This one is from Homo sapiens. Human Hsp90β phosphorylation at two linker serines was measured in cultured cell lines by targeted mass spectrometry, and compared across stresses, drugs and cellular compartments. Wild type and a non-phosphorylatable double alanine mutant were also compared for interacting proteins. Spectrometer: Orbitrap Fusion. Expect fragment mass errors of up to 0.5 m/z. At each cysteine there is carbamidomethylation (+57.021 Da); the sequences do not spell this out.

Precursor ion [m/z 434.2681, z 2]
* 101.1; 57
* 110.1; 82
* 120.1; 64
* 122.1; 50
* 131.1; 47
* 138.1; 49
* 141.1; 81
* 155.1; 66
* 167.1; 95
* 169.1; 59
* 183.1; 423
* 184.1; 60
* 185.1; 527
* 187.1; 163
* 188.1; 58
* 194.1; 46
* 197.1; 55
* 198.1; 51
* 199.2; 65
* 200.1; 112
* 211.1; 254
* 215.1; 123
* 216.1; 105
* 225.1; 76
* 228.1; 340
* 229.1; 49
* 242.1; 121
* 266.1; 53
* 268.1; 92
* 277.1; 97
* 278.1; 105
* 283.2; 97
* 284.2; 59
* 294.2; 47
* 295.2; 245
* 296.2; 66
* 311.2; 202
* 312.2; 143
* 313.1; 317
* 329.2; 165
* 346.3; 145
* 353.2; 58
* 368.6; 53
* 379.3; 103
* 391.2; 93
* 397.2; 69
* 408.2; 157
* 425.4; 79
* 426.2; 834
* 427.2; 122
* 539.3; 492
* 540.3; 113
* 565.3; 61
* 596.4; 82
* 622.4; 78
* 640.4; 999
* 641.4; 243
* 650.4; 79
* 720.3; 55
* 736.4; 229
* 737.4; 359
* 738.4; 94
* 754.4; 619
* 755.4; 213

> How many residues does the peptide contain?
7 residues long.

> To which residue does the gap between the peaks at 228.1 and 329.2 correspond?
The gap amounts to 101.1; the matching residue is threonine (T) at residue mass 101.0.

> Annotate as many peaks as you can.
{"185.1": "y1 +R(+10)", "313.1": "y2 +Q", "426.2": "y3 +L", "539.3": "y4 +L", "640.4": "y5 +T", "754.4": "y6 +N", "228.1": "b2 +LN", "329.2": "b3 +T", "167.1": "y1-H2O", "295.2": "y2-H2O", "408.2": "y3-H2O", "622.4": "y5-H2O", "736.4": "y6-H2O", "737.4": "y6-NH3", "211.1": "b2-NH3", "311.2": "b3-H2O", "200.1": "a2", "427.2": "y3 13C", "540.3": "y4 13C", "641.4": "y5 13C", "738.4": "y6-NH3 13C", "755.4": "y6 13C"}

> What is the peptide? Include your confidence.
{"LNTLLQR(+10)": "very strong"}

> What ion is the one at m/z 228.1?
For m/z 228.1, the assignment is b2: the first 2 residues (LN), charge 1+.